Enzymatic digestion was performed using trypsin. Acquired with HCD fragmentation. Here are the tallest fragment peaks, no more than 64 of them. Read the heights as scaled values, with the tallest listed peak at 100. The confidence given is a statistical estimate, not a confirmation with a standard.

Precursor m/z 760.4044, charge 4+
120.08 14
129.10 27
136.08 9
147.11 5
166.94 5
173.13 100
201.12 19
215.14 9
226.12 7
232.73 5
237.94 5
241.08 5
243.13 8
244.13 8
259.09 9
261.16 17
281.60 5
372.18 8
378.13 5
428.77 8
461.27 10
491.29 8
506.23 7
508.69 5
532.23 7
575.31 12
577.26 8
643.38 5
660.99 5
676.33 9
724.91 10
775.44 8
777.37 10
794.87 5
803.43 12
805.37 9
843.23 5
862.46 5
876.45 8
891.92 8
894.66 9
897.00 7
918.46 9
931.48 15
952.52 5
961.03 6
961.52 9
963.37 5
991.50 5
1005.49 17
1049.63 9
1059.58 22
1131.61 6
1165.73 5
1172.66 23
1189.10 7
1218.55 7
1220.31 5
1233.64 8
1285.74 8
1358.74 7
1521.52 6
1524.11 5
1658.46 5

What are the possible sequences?
SLFDDKAVEIEELTYIIKQDINSLNK
Est. probability: 99%
Close rivals: -

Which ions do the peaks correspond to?
120.08 (F immonium), 129.10 (y_1-18), 136.08 (Y immonium), 147.11 (y_1), 173.13 (a_2), 201.12 (b_2), 215.14 (internal LT), 241.08 (internal EE-18), 243.13 (internal EI), 244.13 (y_2-17), 259.09 (internal EE), 261.16 (y_2), 372.18 (internal EIE), 378.13 (internal FDD), 461.27 (y_4), 491.29 (internal LTYI), 506.23 (internal FDDK), 575.31 (y_5), 643.38 (y_11^2), 724.91 (y_12^2), 775.44 (y_13^2), 777.37 (b_7), 803.43 (y_7), 876.45 (b_8), 931.48 (y_8), 952.52 (y_16-17^2), 961.03 (y_16^2), 1005.49 (b_9), 1059.58 (y_9), 1131.61 (y_19^2), 1172.66 (y_10), 1285.74 (y_11)